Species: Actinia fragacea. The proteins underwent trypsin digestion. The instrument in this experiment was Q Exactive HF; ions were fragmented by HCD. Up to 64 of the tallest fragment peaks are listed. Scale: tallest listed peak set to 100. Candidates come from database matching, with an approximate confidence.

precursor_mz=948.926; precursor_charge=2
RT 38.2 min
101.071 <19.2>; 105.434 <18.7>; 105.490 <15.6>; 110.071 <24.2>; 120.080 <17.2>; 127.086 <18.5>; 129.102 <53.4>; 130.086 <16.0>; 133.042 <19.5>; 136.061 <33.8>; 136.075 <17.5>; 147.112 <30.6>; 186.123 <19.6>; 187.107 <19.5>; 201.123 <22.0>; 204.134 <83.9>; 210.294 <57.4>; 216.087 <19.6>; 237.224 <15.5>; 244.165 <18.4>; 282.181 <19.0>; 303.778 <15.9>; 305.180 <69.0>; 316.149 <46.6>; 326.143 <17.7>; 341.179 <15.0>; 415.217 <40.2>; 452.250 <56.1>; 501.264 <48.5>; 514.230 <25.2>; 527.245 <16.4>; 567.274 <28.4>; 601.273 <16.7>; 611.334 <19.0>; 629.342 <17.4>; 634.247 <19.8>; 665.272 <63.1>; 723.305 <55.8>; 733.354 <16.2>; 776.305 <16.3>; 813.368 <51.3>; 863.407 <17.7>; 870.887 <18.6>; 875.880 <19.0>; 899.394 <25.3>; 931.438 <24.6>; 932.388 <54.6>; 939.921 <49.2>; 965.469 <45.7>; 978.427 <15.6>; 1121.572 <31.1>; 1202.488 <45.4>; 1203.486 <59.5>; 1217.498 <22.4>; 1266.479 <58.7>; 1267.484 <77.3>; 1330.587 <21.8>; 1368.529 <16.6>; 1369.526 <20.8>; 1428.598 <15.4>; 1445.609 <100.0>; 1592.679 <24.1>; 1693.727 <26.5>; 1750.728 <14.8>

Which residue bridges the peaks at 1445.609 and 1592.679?
Difference 147.070, in line with phenylalanine (F) (residue mass 147.068).

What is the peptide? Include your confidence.
- VGDC(+57.02)NTERPGMIDFTGK - 0.99

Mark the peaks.
120.08 is F immonium, 129.10 is a2, 130.09 is y1-NH3, 133.04 is C(cam) immonium, 147.11 is y1, 186.12 is y2-H2O, 187.11 is y2-NH3, 204.13 is y2, 305.18 is y3, 452.25 is y4, 514.23 is internal-PGMID, 567.27 is y5, 723.31 is b13++, 733.35 is y13++, 813.37 is y14++, 870.89 is y15++, 875.88 is b16++, 899.39 is y16++, 932.39 is b8, 939.92 is p-H2O++, 965.47 is y9, 1121.57 is y10, 1217.50 is b11, 1330.59 is b12, 1428.60 is b13-NH3, 1445.61 is b13, 1592.68 is b14, 1693.73 is b15, 1750.73 is b16

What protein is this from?
Acyl-CoA-binding protein-like (LOC116298362, A0A6P8I5E6, Actinia tenebrosa), residues 36 to 52.